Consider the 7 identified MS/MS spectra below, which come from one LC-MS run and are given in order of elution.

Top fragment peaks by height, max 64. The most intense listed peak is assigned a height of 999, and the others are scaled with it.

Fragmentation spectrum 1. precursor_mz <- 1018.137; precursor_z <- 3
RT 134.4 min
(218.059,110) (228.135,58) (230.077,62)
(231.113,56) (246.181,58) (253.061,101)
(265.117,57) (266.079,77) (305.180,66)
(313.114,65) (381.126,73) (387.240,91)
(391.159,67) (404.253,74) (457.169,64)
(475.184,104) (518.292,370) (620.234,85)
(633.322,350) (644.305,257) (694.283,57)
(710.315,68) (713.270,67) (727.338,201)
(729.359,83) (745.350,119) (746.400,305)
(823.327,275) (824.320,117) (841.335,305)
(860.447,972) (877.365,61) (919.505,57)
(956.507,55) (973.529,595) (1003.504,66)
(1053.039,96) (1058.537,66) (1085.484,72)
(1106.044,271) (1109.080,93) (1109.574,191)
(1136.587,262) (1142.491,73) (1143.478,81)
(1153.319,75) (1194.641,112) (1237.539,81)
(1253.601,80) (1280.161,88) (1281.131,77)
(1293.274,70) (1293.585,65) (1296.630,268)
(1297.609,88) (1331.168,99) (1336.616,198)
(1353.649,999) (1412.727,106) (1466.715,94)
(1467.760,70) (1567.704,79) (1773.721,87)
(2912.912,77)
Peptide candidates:
1. QFDTYGEPFGINDTIGC(cam)YINLDNGTVK at M+1 (0.98)
Peaks accounted for:
(218.059,110) [GC(cam) internal] (228.135,58) [IN internal] (230.077,62) [ND internal]
(231.113,56) [?] (246.181,58) [y(2)] (253.061,101) [?]
(265.117,57) [TY internal] (266.079,77) [?] (305.180,66) [?]
(313.114,65) [?] (381.126,73) [?] (387.240,91) [?]
(391.159,67) [b(3)] (404.253,74) [y(4)] (457.169,64) [?]
(475.184,104) [b(4)-NH3] (518.292,370) [y(5)] (620.234,85) [?]
(633.322,350) [y(6)] (644.305,257) [PFGIND internal] (694.283,57) [b(6)-H2O]
(710.315,68) [?] (713.270,67) [?] (727.338,201) [?]
(729.359,83) [?] (745.350,119) [?] (746.400,305) [y(7)]
(823.327,275) [b(7)-H2O] (824.320,117) [b(7)-NH3] (841.335,305) [b(7)]
(860.447,972) [y(8)] (877.365,61) [?] (919.505,57) [?]
(956.507,55) [y(9)-NH3] (973.529,595) [y(9)] (1003.504,66) [?]
(1053.039,96) [?] (1058.537,66) [?] (1085.484,72) [?]
(1106.044,271) [y(20)²⁺] (1109.080,93) [?] (1109.574,191) [?]
(1136.587,262) [y(10)] (1142.491,73) [b(10)] (1143.478,81) [?]
(1153.319,75) [?] (1194.641,112) [?] (1237.539,81) [b(11)-H2O]
(1253.601,80) [?] (1280.161,88) [?] (1281.131,77) [?]
(1293.274,70) [?] (1293.585,65) [?] (1296.630,268) [y(11)]
(1297.609,88) [?] (1331.168,99) [?] (1336.616,198) [y(12)-NH3]
(1353.649,999) [y(12)] (1412.727,106) [?] (1466.715,94) [y(13)]
(1467.760,70) [?] (1567.704,79) [?] (1773.721,87) [?]
(2912.912,77) [?]

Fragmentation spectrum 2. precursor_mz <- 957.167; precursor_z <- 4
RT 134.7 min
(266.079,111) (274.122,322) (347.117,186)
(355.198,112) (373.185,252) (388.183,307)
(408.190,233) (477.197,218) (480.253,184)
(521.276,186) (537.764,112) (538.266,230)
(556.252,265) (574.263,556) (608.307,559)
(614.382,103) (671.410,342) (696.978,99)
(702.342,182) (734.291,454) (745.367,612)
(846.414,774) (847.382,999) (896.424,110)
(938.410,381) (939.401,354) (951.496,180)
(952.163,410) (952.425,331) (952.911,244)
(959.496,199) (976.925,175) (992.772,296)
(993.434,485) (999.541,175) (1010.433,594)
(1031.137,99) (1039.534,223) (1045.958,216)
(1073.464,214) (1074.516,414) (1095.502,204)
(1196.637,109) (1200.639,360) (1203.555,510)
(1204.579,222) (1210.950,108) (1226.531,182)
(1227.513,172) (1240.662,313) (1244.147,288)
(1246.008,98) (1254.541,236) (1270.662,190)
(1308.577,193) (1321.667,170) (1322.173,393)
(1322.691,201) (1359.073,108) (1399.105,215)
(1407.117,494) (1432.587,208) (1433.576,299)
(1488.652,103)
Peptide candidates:
1. SGDKWC(cam)IYPTYDFTHC(cam)LC(cam)DSIEDITHSLC(cam)TK at M+3 (0.99)
Peaks accounted for:
(266.079,111) [?] (274.122,322) [C(cam)I internal] (347.117,186) [WC(cam) internal]
(355.198,112) [?] (373.185,252) [y(6)²⁺] (388.183,307) [b(4)]
(408.190,233) [y(3)] (477.197,218) [PTYD internal] (480.253,184) [y(8)²⁺]
(521.276,186) [y(4)] (537.764,112) [y(9)²⁺] (538.266,230) [y(9)²⁺ isotope]
(556.252,265) [b(5)-H2O] (574.263,556) [b(5)] (608.307,559) [y(5)]
(614.382,103) [?] (671.410,342) [?] (696.978,99) [y(17)³⁺]
(702.342,182) [y(12)²⁺] (734.291,454) [b(6)] (745.367,612) [y(6)]
(846.414,774) [y(7)] (847.382,999) [b(7)] (896.424,110) [y(15)²⁺]
(938.410,381) [y(23)³⁺] (939.401,354) [?] (951.496,180) [?]
(952.163,410) [prec-NH3⁴⁺] (952.425,331) [?] (952.911,244) [?]
(959.496,199) [y(8)] (976.925,175) [?] (992.772,296) [y(24)³⁺]
(993.434,485) [?] (999.541,175) [?] (1010.433,594) [b(8)]
(1031.137,99) [?] (1039.534,223) [?] (1045.958,216) [?]
(1073.464,214) [?] (1074.516,414) [y(9)] (1095.502,204) [?]
(1196.637,109) [?] (1200.639,360) [?] (1203.555,510) [y(10)]
(1204.579,222) [?] (1210.950,108) [?] (1226.531,182) [y(20)²⁺]
(1227.513,172) [?] (1240.662,313) [?] (1244.147,288) [?]
(1246.008,98) [?] (1254.541,236) [?] (1270.662,190) [?]
(1308.577,193) [?] (1321.667,170) [?] (1322.173,393) [?]
(1322.691,201) [?] (1359.073,108) [?] (1399.105,215) [?]
(1407.117,494) [y(23)²⁺] (1432.587,208) [b(23)²⁺] (1433.576,299) [?]
(1488.652,103) [y(24)²⁺]

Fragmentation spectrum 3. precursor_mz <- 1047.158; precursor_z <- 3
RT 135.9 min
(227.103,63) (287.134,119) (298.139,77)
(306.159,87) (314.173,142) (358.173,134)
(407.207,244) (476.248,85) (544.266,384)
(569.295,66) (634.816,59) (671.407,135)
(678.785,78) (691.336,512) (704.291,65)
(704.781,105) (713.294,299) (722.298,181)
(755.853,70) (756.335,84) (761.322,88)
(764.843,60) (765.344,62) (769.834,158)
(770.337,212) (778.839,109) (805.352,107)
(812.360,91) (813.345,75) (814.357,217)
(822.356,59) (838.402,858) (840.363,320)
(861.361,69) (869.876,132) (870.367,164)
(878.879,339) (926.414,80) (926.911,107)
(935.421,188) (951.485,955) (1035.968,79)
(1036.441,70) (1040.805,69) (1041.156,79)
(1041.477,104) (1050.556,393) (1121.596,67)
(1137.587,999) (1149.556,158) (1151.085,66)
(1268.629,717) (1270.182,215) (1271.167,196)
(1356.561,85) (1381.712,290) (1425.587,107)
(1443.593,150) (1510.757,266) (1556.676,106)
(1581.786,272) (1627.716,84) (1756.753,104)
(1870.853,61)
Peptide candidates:
1. ATNASNSGHPTSC(cam)ASIAELMSVLFFHTMR at M+2 (0.99)
Peaks accounted for:
(227.103,63) [?] (287.134,119) [b(3)] (298.139,77) [?]
(306.159,87) [y(2)] (314.173,142) [IAE internal] (358.173,134) [b(4)]
(407.207,244) [y(3)] (476.248,85) [y(7)²⁺] (544.266,384) [y(4)]
(569.295,66) [y(9)²⁺] (634.816,59) [y(10)²⁺] (671.407,135) [?]
(678.785,78) [b(14)²⁺] (691.336,512) [y(5)] (704.291,65) [?]
(704.781,105) [?] (713.294,299) [b(15)-H2O²⁺] (722.298,181) [b(15)²⁺]
(755.853,70) [?] (756.335,84) [?] (761.322,88) [?]
(764.843,60) [?] (765.344,62) [?] (769.834,158) [b(16)-H2O²⁺]
(770.337,212) [b(16)-H2O²⁺ isotope] (778.839,109) [b(16)²⁺] (805.352,107) [b(17)-H2O²⁺]
(812.360,91) [a(9)] (813.345,75) [?] (814.357,217) [b(17)²⁺]
(822.356,59) [b(9)-H2O] (838.402,858) [y(6)] (840.363,320) [b(9)]
(861.361,69) [?] (869.876,132) [b(18)-H2O²⁺] (870.367,164) [b(18)-NH3²⁺]
(878.879,339) [b(18)²⁺] (926.414,80) [b(19)-H2O²⁺] (926.911,107) [b(19)-NH3²⁺]
(935.421,188) [b(19)²⁺] (951.485,955) [y(7)] (1035.968,79) [?]
(1036.441,70) [?] (1040.805,69) [prec-NH3³⁺] (1041.156,79) [?]
(1041.477,104) [?] (1050.556,393) [y(8)] (1121.596,67) [?]
(1137.587,999) [y(9)] (1149.556,158) [y(20)²⁺] (1151.085,66) [?]
(1268.629,717) [y(10)] (1270.182,215) [?] (1271.167,196) [?]
(1356.561,85) [b(14)] (1381.712,290) [y(11)] (1425.587,107) [b(15)-H2O]
(1443.593,150) [b(15)] (1510.757,266) [y(12)] (1556.676,106) [b(16)]
(1581.786,272) [y(13)] (1627.716,84) [b(17)] (1756.753,104) [b(18)]
(1870.853,61) [?]

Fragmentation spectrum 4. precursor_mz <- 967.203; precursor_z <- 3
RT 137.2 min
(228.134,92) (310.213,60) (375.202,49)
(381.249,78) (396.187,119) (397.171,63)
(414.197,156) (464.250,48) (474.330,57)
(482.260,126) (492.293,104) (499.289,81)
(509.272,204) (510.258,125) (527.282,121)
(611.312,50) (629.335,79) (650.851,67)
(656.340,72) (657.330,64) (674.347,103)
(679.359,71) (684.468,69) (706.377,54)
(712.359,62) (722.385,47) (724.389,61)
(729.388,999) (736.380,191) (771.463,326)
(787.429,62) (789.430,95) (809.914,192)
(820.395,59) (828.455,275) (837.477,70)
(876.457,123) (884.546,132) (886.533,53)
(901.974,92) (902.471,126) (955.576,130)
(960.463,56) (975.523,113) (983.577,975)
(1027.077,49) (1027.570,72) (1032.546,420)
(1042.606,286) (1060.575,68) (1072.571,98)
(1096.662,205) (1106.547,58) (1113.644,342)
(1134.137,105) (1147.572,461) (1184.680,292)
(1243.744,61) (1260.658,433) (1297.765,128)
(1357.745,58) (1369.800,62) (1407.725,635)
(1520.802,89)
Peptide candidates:
1. AIPVIGDGHISPVIDGNFLPDSPITLLK at M+1 (0.90)
Peaks accounted for:
(228.134,92) [?] (310.213,60) [IPV internal] (375.202,49) [NFL internal]
(381.249,78) [b(4)] (396.187,119) [?] (397.171,63) [PDSP internal]
(414.197,156) [?] (464.250,48) [?] (474.330,57) [y(4)]
(482.260,126) [PVIGD internal] (492.293,104) [y(9)²⁺] (499.289,81) [?]
(509.272,204) [?] (510.258,125) [PDSPI internal] (527.282,121) [?]
(611.312,50) [?] (629.335,79) [?] (650.851,67) [?]
(656.340,72) [?] (657.330,64) [?] (674.347,103) [?]
(679.359,71) [?] (684.468,69) [y(6)] (706.377,54) [?]
(712.359,62) [?] (722.385,47) [?] (724.389,61) [?]
(729.388,999) [?] (736.380,191) [?] (771.463,326) [?]
(787.429,62) [?] (789.430,95) [?] (809.914,192) [?]
(820.395,59) [?] (828.455,275) [b(17)²⁺] (837.477,70) [?]
(876.457,123) [?] (884.546,132) [?] (886.533,53) [y(8)]
(901.974,92) [b(18)²⁺] (902.471,126) [b(18)²⁺ isotope] (955.576,130) [?]
(960.463,56) [?] (975.523,113) [?] (983.577,975) [y(9)]
(1027.077,49) [?] (1027.570,72) [?] (1032.546,420) [?]
(1042.606,286) [?] (1060.575,68) [b(11)] (1072.571,98) [?]
(1096.662,205) [y(10)] (1106.547,58) [?] (1113.644,342) [?]
(1134.137,105) [?] (1147.572,461) [b(23)-H2O²⁺] (1184.680,292) [?]
(1243.744,61) [y(11)] (1260.658,433) [?] (1297.765,128) [?]
(1357.745,58) [y(26)²⁺] (1369.800,62) [b(14)] (1407.725,635) [?]
(1520.802,89) [?]

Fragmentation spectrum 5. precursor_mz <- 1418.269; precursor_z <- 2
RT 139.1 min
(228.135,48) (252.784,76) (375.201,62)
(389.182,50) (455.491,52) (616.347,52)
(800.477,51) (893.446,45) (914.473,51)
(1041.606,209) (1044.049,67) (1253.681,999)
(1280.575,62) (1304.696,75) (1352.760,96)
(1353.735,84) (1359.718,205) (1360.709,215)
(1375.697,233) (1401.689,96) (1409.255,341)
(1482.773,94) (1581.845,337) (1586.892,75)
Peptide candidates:
1. LNFLQISNTSLNHVPDEIGNLINLR at M+1 (0.90)
Peaks accounted for:
(228.135,48) [b(2)] (252.784,76) [?] (375.201,62) [b(3)]
(389.182,50) [?] (455.491,52) [?] (616.347,52) [b(5)]
(800.477,51) [?] (893.446,45) [?] (914.473,51) [?]
(1041.606,209) [y(9)] (1044.049,67) [?] (1253.681,999) [y(11)]
(1280.575,62) [?] (1304.696,75) [?] (1352.760,96) [y(12)]
(1353.735,84) [?] (1359.718,205) [?] (1360.709,215) [?]
(1375.697,233) [?] (1401.689,96) [?] (1409.255,341) [prec-NH3²⁺]
(1482.773,94) [b(13)] (1581.845,337) [b(14)] (1586.892,75) [?]

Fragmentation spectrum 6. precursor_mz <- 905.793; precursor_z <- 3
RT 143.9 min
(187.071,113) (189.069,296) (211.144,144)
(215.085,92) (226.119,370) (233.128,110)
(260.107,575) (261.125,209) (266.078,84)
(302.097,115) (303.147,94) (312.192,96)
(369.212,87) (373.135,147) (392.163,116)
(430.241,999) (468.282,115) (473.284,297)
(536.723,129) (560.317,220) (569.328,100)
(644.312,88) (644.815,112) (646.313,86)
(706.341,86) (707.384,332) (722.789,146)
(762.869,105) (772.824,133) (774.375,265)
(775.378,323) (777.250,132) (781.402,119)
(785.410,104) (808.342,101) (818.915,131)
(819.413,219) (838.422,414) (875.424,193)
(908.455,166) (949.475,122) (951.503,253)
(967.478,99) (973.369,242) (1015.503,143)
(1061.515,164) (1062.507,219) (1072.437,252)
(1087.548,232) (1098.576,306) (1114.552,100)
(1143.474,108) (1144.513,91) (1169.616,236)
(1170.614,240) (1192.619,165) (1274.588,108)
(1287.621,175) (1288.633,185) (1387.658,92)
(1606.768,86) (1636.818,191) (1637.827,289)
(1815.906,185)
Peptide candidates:
1. GMAAPITGVTPIFAIC(cam)FWGFNMGKK at M+1 (0.90)
Peaks accounted for:
(187.071,113) [?] (189.069,296) [b(2)] (211.144,144) [?]
(215.085,92) [?] (226.119,370) [?] (233.128,110) [?]
(260.107,575) [b(3)] (261.125,209) [?] (266.078,84) [?]
(302.097,115) [?] (303.147,94) [?] (312.192,96) [?]
(369.212,87) [?] (373.135,147) [?] (392.163,116) [?]
(430.241,999) [?] (468.282,115) [?] (473.284,297) [?]
(536.723,129) [?] (560.317,220) [?] (569.328,100) [?]
(644.312,88) [?] (644.815,112) [?] (646.313,86) [?]
(706.341,86) [?] (707.384,332) [?] (722.789,146) [?]
(762.869,105) [?] (772.824,133) [?] (774.375,265) [?]
(775.378,323) [?] (777.250,132) [?] (781.402,119) [y(7)]
(785.410,104) [?] (808.342,101) [?] (818.915,131) [?]
(819.413,219) [?] (838.422,414) [?] (875.424,193) [?]
(908.455,166) [y(15)²⁺] (949.475,122) [?] (951.503,253) [?]
(967.478,99) [y(8)] (973.369,242) [?] (1015.503,143) [?]
(1061.515,164) [?] (1062.507,219) [?] (1072.437,252) [?]
(1087.548,232) [y(19)²⁺] (1098.576,306) [?] (1114.552,100) [y(9)]
(1143.474,108) [?] (1144.513,91) [?] (1169.616,236) [?]
(1170.614,240) [?] (1192.619,165) [y(21)²⁺] (1274.588,108) [y(10)]
(1287.621,175) [?] (1288.633,185) [?] (1387.658,92) [y(11)]
(1606.768,86) [?] (1636.818,191) [?] (1637.827,289) [?]
(1815.906,185) [y(15)]

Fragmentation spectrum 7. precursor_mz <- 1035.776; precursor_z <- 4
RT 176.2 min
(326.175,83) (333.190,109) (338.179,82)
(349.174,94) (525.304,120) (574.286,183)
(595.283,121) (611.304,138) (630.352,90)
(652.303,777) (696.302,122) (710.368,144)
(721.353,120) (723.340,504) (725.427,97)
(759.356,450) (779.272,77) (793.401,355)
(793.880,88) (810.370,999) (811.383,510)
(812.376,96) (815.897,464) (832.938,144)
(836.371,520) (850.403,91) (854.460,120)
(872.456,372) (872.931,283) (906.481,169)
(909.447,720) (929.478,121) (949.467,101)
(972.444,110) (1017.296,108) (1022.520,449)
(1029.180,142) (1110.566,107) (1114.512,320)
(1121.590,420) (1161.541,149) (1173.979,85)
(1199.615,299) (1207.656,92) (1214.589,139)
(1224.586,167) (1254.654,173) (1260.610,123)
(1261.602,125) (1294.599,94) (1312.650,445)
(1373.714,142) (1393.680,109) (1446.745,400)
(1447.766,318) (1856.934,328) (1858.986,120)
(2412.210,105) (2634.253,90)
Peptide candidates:
1. SHIGDADYIAAFQQILLPIAYEFDPDIVLVSAGFDSAR at M+2 (0.90)
Peaks accounted for:
(326.175,83) [?] (333.190,109) [y(3)] (338.179,82) [b(3)]
(349.174,94) [?] (525.304,120) [?] (574.286,183) [PIAYE internal]
(595.283,121) [y(5)] (611.304,138) [?] (630.352,90) [?]
(652.303,777) [y(6)] (696.302,122) [b(7)] (710.368,144) [?]
(721.353,120) [PIAYEF internal] (723.340,504) [y(7)] (725.427,97) [?]
(759.356,450) [b(14)²⁺] (779.272,77) [?] (793.401,355) [?]
(793.880,88) [?] (810.370,999) [y(8)] (811.383,510) [?]
(812.376,96) [?] (815.897,464) [b(15)²⁺] (832.938,144) [?]
(836.371,520) [?] (850.403,91) [?] (854.460,120) [?]
(872.456,372) [b(16)²⁺] (872.931,283) [?] (906.481,169) [?]
(909.447,720) [y(9)] (929.478,121) [?] (949.467,101) [?]
(972.444,110) [b(9)] (1017.296,108) [?] (1022.520,449) [y(10)]
(1029.180,142) [?] (1110.566,107) [?] (1114.512,320) [b(11)]
(1121.590,420) [y(11)] (1161.541,149) [?] (1173.979,85) [?]
(1199.615,299) [?] (1207.656,92) [?] (1214.589,139) [?]
(1224.586,167) [?] (1254.654,173) [y(23)²⁺] (1260.610,123) [?]
(1261.602,125) [b(12)] (1294.599,94) [?] (1312.650,445) [?]
(1373.714,142) [?] (1393.680,109) [?] (1446.745,400) [y(14)]
(1447.766,318) [?] (1856.934,328) [b(17)] (1858.986,120) [?]
(2412.210,105) [b(22)-H2O] (2634.253,90) [?]

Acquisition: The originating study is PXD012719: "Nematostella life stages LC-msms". The sample is from Nematostella vectensis. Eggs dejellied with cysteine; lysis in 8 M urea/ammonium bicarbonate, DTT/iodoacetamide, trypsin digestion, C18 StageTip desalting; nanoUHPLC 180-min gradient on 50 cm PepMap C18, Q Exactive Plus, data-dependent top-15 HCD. Proteins were proteolysed with trypsin. Dissociation method: HCD.